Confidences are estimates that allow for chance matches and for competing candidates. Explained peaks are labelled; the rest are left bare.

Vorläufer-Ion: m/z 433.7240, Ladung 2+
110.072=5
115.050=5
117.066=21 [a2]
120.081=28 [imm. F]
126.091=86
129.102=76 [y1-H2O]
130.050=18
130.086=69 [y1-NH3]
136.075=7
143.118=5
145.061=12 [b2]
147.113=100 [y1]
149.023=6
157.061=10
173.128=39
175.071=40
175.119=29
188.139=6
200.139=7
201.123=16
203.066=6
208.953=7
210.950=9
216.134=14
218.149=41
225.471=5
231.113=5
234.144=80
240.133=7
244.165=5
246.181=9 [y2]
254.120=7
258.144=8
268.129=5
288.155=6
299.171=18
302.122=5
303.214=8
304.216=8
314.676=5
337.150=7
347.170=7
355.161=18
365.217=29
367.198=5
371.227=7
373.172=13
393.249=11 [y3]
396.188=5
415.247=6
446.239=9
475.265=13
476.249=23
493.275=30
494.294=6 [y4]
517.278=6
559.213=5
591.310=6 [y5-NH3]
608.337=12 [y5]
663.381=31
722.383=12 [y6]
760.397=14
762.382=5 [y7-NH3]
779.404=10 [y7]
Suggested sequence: SGNNTFVK (confidence 0.99)
Modifications: none
Theoretical neutral mass: 865.4294 Da
Cleavages seen: 7 of 7
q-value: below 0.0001
Measured neutral mass: 865.433 Da
Residues the ladder does not order: none

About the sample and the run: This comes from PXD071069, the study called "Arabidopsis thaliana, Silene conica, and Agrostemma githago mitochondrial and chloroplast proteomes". Experimental condition: organism: Arabidopsis thaliana; strain: Col-0; material: purified chloroplasts from rosette leaves; time: about 9 weeks after sowing; medium: potting mix, short day (10 h light); extract: PreOmics iST lysis, S-trap tryptic digest. Digestion protease: trypsin. MS instrument: Q Exactive HF | fragmentation: HCD.